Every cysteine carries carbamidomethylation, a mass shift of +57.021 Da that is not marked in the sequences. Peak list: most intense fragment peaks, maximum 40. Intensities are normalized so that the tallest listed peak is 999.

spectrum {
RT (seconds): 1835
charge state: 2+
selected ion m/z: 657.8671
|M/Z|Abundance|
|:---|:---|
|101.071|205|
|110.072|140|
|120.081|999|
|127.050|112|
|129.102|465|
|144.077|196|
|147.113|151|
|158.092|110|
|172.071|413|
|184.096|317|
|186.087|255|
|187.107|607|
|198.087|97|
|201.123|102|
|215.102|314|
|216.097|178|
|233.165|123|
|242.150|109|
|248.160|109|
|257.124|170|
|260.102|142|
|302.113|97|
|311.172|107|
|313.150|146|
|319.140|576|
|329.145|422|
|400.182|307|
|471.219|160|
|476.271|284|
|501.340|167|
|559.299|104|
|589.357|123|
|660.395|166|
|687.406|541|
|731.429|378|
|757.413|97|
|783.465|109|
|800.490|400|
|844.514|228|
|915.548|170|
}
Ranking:
1. DVNAAIAAIK[Succinyl]TK 99%
Mods: succinylation on K10; Elemental formula: C57H99N15O20; Theoretical neutral mass: 1313.7191 Da; Error: +0.4 ppm; Explained intensity: 41%; Backbone bonds with an ion: 10 of 11; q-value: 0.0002; Order not shown by the fragments: D1-V2
Fragment assignments: 129.102 y(1)-H2O, 147.113 y(1), 187.107 a(2), 215.102 b(2), 248.160 y(2), 257.124 internal-NAA, 329.145 b(3), 400.182 b(4), 471.219 b(5), 476.271 y(3), 589.357 y(4), 660.395 y(5), 731.429 y(6), 844.514 y(7), 915.548 y(8)

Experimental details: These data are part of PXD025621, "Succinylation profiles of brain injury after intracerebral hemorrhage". Material from Mus musculus was analysed. Sample conditions: strain: C57BL/6; material: brain tissue; treatment: sham (saline injection); time: 3 days after surgery; extract: succinyllysine-enriched peptides. The proteins underwent trypsin digestion. Note that the data were acquired on Q Exactive HF with HCD fragmentation.